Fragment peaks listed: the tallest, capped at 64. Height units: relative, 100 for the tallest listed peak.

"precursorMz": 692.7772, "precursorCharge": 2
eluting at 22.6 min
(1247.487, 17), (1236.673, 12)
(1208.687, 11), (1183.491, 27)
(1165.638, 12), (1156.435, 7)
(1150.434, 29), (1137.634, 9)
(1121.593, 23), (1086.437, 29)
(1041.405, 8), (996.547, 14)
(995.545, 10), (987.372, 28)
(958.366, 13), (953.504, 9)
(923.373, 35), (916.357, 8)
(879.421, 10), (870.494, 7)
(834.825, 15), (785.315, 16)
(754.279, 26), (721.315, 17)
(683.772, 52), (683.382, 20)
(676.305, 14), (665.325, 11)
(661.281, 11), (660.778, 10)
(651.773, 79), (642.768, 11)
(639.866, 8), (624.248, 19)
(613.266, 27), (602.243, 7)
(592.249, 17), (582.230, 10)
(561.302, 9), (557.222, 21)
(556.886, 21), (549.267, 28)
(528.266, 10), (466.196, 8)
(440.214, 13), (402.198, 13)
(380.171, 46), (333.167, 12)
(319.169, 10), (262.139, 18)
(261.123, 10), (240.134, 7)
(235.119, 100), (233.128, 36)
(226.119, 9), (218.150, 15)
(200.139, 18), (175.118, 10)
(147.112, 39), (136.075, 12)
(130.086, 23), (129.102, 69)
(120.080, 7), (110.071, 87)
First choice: HPYSDGDFGM(+15.99)DK
P(correct): 99%
Could also be: none found
PTMs: oxidation on M10 | Chemical formula: C59H81N15O22S | Calculated mass: 1383.5401 Da | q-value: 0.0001 | Observed mass: 1383.540 Da | Order taken from the database: S4-D5, G6-D7, G9-M10
Fragment matches: 147.112 -> y1 +K, 262.139 -> y2 +D, 466.196 -> y4 +GM(+15.99), 613.266 -> y5 +F, 785.315 -> y7 +GD, 987.372 -> y9 +SD, 1150.434 -> y10 +Y, 1247.487 -> y11 +P, 624.248 -> y11++, 235.119 -> b2 +HP, 129.102 -> y1-H2O, 130.086 -> y1-NH3, 402.198 -> y4-CH4SO, 549.267 -> y5-CH4SO, 721.315 -> y7-CH4SO, 923.373 -> y9-CH4SO, 1086.437 -> y10-CH4SO, 1183.491 -> y11-CH4SO, 592.249 -> y11-CH4SO++, 380.171 -> b3-H2O, 582.230 -> b5-H2O, 754.279 -> b7-H2O, 958.366 -> b9-H2O, 660.778 -> precursor-CH4SO++, 683.772 -> precursor-H2O++, 233.128 -> int(PY-CO), 261.123 -> int(PY), 110.071 -> imm H, 120.080 -> imm F, 136.075 -> imm Y, 661.281 -> precursor-CH4SO++ 13C

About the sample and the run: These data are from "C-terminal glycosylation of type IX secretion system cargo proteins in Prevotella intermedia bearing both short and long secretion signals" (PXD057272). The sample derives from Prevotella intermedia ATCC 25611 = DSM 20706. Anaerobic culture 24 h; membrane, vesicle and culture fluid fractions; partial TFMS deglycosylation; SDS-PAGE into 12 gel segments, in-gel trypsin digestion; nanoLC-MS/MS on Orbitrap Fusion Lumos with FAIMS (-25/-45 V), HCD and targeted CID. Sample conditions: strain: ATCC 25611; medium: brain-heart infusion and tryptic soy broth with hemin, vitamin K and cysteine; time: 24 h growth. The digest was prepared with trypsin. The instrument in this experiment was Orbitrap Fusion Lumos.